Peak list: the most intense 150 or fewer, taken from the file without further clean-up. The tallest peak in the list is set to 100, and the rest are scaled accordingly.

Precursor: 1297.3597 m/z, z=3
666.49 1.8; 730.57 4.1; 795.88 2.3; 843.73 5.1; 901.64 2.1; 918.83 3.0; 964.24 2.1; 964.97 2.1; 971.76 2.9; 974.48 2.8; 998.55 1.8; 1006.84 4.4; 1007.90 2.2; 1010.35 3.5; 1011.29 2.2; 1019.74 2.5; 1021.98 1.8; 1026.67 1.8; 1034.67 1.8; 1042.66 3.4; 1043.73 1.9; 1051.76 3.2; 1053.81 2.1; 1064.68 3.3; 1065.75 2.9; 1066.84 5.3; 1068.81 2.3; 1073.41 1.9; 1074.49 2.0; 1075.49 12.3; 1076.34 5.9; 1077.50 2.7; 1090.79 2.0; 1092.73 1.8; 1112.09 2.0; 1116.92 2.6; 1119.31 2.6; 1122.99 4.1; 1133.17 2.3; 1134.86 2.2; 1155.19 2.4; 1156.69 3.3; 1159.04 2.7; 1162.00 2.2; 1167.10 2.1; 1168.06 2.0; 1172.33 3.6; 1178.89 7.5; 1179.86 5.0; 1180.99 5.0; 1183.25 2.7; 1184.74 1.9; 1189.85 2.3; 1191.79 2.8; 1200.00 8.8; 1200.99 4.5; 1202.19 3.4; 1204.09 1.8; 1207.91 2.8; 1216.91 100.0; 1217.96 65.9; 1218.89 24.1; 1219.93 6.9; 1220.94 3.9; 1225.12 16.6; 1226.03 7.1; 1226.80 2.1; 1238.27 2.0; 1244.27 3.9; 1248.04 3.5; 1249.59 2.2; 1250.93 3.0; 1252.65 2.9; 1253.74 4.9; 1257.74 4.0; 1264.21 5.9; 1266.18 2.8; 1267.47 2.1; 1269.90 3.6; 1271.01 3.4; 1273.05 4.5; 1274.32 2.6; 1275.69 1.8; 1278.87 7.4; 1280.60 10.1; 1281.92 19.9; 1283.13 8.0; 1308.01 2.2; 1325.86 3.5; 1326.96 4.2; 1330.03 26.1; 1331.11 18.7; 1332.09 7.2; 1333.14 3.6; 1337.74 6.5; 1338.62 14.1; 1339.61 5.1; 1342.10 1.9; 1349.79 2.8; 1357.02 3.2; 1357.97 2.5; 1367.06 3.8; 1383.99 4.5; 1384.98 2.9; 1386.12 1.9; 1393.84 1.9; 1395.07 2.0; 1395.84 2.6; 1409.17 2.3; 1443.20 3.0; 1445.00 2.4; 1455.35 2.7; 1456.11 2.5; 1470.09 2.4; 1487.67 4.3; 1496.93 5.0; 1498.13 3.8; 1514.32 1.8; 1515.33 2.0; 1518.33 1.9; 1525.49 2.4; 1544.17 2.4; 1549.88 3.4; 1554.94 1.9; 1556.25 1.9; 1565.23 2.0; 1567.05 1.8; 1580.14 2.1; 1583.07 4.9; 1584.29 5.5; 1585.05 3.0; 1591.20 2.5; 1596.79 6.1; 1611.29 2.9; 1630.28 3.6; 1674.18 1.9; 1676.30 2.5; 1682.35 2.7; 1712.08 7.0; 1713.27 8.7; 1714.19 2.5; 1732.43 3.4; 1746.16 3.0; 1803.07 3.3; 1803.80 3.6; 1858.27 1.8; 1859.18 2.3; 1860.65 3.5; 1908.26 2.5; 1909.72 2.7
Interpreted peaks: 730.57 -> y6 | 843.73 -> y7 +L | 1006.84 -> y8 +Y | 1216.91 -> y10 +PL | 1330.03 -> y11 +L | 1178.89 -> b11 | 1325.86 -> b12 +F | 1583.07 -> b14 +EQ | 1712.08 -> b15 +E | 1908.26 -> b17 +PV | 1075.49 -> b19++ +QI | 1200.00 -> y10-NH3 | 1007.90 -> y8 iso1 | 1179.86 -> b11 iso1 | 1200.99 -> y10-NH3 iso1 | 1217.96 -> y10 iso1 | 1331.11 -> y11 iso1 | 1713.27 -> b15 iso1
Candidates:
- TEVTPFSGVM(ox)IFEQEPVQILDALLPLYLNSQLLR	90%
Elemental formula: C179H285N41O53S; Precursor error: -0.4 ppm; Bonds covered: 11 of 33; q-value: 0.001; Stretches of unproven order: T1-I11, E13-Q14, P16-V17, Q18-I19, L20-L23, P25-L26, N29-R34

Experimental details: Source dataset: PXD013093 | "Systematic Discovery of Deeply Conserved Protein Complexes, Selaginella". The biological source of the sample is Selaginella moellendorffii. Experimental condition: run type: fraction series; material: green tissue; extract: native protein extract, size exclusion chromatography; fraction: SEC fraction 23. Proteolysis: trypsin. Instrument for these spectra: Orbitrap Fusion Lumos. Fragment masses are of low resolution, good to about 0.5 m/z.